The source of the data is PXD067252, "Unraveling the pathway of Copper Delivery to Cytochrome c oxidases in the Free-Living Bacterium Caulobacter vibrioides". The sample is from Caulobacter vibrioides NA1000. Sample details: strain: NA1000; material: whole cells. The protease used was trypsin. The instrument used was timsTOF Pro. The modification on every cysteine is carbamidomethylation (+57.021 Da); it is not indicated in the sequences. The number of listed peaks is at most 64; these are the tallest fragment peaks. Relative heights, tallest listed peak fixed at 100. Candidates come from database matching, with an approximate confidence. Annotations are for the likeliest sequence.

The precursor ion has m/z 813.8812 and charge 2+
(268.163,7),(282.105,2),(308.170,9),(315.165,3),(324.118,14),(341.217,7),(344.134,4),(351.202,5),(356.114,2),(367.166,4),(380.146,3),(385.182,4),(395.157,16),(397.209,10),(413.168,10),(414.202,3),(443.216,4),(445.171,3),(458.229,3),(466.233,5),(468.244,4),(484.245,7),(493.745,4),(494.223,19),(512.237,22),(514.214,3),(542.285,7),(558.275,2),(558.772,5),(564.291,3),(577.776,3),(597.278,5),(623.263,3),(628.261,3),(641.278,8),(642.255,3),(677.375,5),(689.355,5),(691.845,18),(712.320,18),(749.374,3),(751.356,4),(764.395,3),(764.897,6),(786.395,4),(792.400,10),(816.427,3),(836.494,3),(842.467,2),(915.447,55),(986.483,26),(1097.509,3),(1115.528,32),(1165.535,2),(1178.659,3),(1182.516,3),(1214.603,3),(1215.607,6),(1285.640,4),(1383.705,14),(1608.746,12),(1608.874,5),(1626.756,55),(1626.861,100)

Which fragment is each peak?
1626.756 parent | 915.447 y7 | 1115.528 y9 | 986.483 y8 | 512.237 b5 | 494.223 b5-H2O | 691.845 y12++ | 712.320 b7 | 395.157 b4-H2O | 324.118 b3-H2O | 397.209 PAVE internal | 413.168 b4 | 641.278 b6 | 542.285 y4 | 689.355 y5 | 1285.640 y11 | 493.745 y8++ | 468.244 PAVEA internal | 443.216 y3 | 623.263 b6-H2O | 1214.603 y10 | 458.229 y7++ | 749.374 y13++ | 1097.509 y9-H2O | 558.275 y9++

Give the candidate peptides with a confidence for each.
EDPAVEAPEFVHMR (firm)

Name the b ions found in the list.
b4, b5, b6 and b7.

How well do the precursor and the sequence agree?
The calculated m/z comes out at 813.8827, for an error of -1.8 ppm.

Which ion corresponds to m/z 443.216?
m/z 443.216: y3, the last 3 residues (HMR), charge 1+.

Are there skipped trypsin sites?
No site was missed.